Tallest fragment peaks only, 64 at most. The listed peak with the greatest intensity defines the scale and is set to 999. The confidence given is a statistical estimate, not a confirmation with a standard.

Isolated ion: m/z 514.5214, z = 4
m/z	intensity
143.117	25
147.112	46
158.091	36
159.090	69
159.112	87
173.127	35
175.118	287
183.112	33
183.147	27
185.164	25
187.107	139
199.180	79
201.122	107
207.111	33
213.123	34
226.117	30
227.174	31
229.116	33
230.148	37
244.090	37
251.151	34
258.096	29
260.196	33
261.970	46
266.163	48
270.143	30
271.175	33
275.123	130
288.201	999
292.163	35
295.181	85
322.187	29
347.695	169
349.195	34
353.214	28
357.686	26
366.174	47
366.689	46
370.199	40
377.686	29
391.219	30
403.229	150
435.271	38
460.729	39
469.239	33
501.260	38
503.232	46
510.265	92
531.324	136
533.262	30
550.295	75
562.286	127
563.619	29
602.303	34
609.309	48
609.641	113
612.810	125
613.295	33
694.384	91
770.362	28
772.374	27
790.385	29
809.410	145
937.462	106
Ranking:
* TKHHLDVTSVQDYKDLR | 99%
Mods: none; Elemental formula: C89H143N27O29; Theoretical neutral mass: 2054.0545 Da; Precursor mass error: +1.0 ppm; Backbone bonds with an ion: 13 of 16; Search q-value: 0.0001; Observed mass: 2054.056 Da
Marked peaks: 158.09 -> y1-NH3, 159.11 -> internal-SV-CO, 173.13 -> internal-VT-CO, 175.12 -> y1, 183.11 -> internal-VT-H2O, 187.11 -> internal-SV, 201.12 -> internal-VT, 213.12 -> b2-NH3, 229.12 -> internal-LD, 230.15 -> b2, 244.09 -> internal-QD, 251.15 -> internal-HL, 266.16 -> y4(2+), 271.18 -> y2-NH3, 275.12 -> internal-HH, 288.20 -> y2, 292.16 -> internal-YK, 347.70 -> y5(2+), 349.20 -> b3-H2O, 357.69 -> b6-H2O(2+), 366.17 -> internal-HLD, 366.69 -> b6(2+), 403.23 -> y3, 460.73 -> y7-NH3(2+), 469.24 -> y7(2+), 501.26 -> b9-H2O(2+), 503.23 -> internal-HHLD, 510.27 -> b9(2+), 531.32 -> y4, 562.29 -> y9(2+), 563.62 -> y14(3+), 609.31 -> y15(3+), 612.81 -> y10(2+), 694.38 -> y5, 809.41 -> y6, 937.46 -> y7

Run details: The sample under study is from Trichoplax sp. H2. Protease: trypsin. Precursors were fragmented using HCD; instrument: Q Exactive.